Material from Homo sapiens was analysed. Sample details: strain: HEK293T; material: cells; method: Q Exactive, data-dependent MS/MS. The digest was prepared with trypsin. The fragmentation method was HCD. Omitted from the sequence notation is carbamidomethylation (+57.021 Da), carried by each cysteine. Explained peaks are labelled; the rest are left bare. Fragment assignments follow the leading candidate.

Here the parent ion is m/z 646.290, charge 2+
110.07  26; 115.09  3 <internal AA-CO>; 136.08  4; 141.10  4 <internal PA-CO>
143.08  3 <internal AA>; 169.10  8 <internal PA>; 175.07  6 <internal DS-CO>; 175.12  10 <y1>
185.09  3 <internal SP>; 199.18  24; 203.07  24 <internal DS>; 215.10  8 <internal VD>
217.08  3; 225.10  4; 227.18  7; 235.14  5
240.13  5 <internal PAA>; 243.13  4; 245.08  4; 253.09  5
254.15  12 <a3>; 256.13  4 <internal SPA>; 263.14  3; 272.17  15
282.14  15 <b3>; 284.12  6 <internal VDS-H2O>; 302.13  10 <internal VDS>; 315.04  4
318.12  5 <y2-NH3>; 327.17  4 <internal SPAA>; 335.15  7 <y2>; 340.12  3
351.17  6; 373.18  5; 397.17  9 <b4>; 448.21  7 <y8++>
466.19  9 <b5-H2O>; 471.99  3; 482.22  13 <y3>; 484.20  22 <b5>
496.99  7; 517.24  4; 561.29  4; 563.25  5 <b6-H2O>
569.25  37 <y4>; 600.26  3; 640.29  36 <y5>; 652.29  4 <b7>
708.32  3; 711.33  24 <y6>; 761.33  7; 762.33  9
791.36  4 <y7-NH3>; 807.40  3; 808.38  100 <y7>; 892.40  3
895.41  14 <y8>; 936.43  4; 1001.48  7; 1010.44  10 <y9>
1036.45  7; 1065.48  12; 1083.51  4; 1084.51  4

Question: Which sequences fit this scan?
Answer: (-17.03)-QAVDSPAASFCR
Certainty: 99%
Lower-ranked matches: none in contention

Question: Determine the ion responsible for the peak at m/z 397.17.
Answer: m/z 397.17 represents b4, namely the first 4 residues (QAVD), charge 1+.

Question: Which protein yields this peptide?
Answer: Nucleolar protein 6 (NOL6, Q9H6R4), residues 1024 to 1035.